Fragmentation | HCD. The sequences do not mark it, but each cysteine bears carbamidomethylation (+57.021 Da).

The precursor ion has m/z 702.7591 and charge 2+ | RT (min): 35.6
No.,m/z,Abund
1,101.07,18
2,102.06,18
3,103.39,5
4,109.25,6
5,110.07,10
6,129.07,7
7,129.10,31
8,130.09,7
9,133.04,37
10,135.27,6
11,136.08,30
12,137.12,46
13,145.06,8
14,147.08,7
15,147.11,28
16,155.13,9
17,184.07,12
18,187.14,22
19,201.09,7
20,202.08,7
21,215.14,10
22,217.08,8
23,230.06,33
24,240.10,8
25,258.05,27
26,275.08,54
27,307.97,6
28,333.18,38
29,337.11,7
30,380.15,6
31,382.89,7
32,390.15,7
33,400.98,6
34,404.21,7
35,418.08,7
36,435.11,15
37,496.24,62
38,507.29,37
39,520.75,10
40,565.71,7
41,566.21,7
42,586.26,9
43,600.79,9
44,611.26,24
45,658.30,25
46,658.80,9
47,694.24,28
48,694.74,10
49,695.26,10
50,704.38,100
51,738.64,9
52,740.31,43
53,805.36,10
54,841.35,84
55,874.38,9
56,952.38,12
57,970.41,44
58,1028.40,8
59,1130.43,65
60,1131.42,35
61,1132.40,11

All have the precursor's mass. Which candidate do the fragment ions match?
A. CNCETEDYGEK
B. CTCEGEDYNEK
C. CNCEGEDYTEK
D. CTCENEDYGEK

Which one? A, CNCETEDYGEK.

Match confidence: 0.99
Fragment ions: [(147.11, "y1+"), (333.18, "y3+"), (496.24, "y4+"), (611.26, "y5+"), (740.31, "y6+"), (841.35, "y7+"), (970.41, "y8+"), (1130.43, "y9+"), (565.71, "y9++"), (275.08, "b2+"), (435.11, "b3+"), (129.10, "y1-H2O+"), (130.09, "y1-NH3+"), (952.38, "y8-H2O+"), (258.05, "b2-NH3+"), (418.08, "b3-NH3+"), (133.04, "a1+"), (694.24, "p-NH3++"), (102.06, "immonium E"), (136.08, "immonium Y"), (566.21, "y9++ iso1")]